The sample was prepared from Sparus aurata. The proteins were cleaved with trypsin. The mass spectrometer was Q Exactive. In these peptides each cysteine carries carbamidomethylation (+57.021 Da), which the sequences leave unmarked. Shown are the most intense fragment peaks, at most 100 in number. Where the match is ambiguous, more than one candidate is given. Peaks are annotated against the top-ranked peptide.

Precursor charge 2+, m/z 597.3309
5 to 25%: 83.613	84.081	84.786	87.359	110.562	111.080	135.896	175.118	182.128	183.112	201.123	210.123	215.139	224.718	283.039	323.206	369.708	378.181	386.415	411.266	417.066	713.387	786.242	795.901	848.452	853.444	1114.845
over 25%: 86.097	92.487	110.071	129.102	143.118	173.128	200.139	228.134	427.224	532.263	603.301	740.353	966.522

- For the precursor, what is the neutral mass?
  Multiplying (m/z − 1.00728) by 2 gives a neutral mass of 1192.647 Da.

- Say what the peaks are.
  {"86.097": "imm(L/I)", "603.301": "y5", "110.071": "imm(H)", "740.353": "y6", "532.263": "y4", "966.522": "y8", "200.139": "a2", "427.224": "y7++", "228.134": "b2", "323.206": "b3-H2O", "853.444": "y7", "210.123": "b2-H2O", "175.118": "y1"}

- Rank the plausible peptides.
  QVIIHAGWNR
Confidence: 99%

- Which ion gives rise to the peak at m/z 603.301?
  m/z 603.301 corresponds to y5, i.e. the last 5 residues (AGWNR), charge 1+.